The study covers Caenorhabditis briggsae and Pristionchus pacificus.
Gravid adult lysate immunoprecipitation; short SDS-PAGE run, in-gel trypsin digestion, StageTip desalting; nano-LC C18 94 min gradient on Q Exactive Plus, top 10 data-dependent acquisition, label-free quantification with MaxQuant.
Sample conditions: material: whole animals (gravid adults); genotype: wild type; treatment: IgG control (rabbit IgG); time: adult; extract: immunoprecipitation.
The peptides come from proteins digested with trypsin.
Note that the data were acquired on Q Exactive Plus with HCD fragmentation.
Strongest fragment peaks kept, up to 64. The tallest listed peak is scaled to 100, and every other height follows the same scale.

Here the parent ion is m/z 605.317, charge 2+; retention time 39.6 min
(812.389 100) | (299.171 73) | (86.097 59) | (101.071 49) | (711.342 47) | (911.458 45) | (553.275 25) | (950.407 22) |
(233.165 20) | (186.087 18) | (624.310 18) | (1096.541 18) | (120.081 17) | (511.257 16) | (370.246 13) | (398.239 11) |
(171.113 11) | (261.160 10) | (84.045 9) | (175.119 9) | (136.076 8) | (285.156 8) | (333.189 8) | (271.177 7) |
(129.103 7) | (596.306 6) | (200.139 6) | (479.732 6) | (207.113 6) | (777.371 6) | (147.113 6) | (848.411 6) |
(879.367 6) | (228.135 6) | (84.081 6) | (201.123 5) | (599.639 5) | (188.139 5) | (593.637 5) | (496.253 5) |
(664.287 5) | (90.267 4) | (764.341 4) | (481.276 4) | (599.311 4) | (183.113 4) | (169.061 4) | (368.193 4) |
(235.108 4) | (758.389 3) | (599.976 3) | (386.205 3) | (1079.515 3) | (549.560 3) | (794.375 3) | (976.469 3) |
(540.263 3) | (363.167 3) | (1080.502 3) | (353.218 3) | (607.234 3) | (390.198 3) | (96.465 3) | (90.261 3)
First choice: IGQVTSAGYSAR
ID confidence: very high, 99%
Bonds covered: 10 of 11; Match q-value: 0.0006; Protein match: FAD dependent oxidoreductase (WBGene00304846, A0A8R1Z4D7); Observed mass: 1208.619 Da
Peak assignments: Q-NH3 immonium = 84.05, L/I immonium = 86.10, Q immonium = 101.07, Y immonium = 136.08, b2 = 171.11, y1 = 175.12, int(VT-H2O) = 183.11, int(GQ) = 186.09, int(QV-CO) = 200.14, int(VT) = 201.12, int(QV) = 228.14, a3 = 271.18, int(GQV) = 285.16, b3 = 299.17, y3 = 333.19, a4 = 370.25, int(GQVT) = 386.21, b4 = 398.24, b5-H2O = 481.28, y4 = 496.25, y10-H2O++ = 511.26, y11-NH3++ = 540.26, y5 = 553.28, p-H2O++ = 596.31, y6 = 624.31, y7 = 711.34, y8-H2O = 794.38, y8 = 812.39, y9 = 911.46, y11-NH3 = 1079.52, y11 = 1096.54
Probable co-eluting peptide: AYQALTDDASR, 2+, precursor 605.79. Ions: b2 = 235.11, b3 = 363.17, y6 = 664.29, y7 = 777.37, y8 = 848.41, y9 = 976.47